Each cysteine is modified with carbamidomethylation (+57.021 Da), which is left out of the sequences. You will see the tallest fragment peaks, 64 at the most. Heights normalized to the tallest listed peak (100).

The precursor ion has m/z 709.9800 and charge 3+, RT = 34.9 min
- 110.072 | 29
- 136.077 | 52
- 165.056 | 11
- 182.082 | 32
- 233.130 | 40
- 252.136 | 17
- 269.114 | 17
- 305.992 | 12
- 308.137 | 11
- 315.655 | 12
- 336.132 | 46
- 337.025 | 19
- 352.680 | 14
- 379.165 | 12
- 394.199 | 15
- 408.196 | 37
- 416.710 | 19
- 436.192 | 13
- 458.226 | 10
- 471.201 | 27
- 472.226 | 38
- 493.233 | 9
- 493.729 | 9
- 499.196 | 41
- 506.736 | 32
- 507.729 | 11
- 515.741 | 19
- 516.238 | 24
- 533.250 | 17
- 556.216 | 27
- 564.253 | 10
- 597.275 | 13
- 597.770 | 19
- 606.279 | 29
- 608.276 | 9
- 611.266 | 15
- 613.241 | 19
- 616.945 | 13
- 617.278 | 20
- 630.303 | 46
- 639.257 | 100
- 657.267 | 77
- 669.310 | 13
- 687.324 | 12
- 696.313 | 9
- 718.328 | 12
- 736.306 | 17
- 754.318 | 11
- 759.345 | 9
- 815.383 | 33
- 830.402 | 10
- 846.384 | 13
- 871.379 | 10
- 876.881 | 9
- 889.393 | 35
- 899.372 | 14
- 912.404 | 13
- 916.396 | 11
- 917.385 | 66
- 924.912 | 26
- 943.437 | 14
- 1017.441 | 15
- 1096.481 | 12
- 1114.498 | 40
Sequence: [Gln->pyro-Glu]-QSHYGTPYPPGPSGHGQQSY (very high, 99%)
Formula: C95H126N26O31; Calculated mass: 2126.9082 Da; Matched intensity: 55%; Bond coverage: 10 of 19; Source protein: CREB-regulated transcription coactivator 2 (CRTC2, Q53ET0); Precursor neutral mass: 2126.918 Da; Order taken from the database: Q1-H3, G11-Q18
Peak annotations: 182.08 -> y1; 269.11 -> y2; 1017.44 -> y10; 1114.50 -> y11; 606.28 -> y12++; 336.13 -> b3; 499.20 -> b4; 556.22 -> b5; 657.27 -> b6; 754.32 -> b7; 917.39 -> b8; 379.17 -> y3-H2O; 1096.48 -> y11-H2O; 597.28 -> y12-H2O++; 597.77 -> y12-NH3++; 639.26 -> b6-H2O; 736.31 -> b7-H2O; 899.37 -> b8-H2O; 696.31 -> b14-H2O++; 308.14 -> a3; 471.20 -> a4; 889.39 -> a8; 252.14 -> internal-PPG; 533.25 -> internal-PGPSGH; 564.25 -> internal-PSGHGQ; 110.07 -> imm H; 136.08 -> imm Y

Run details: The material is from Homo sapiens. The fragments were produced by HCD.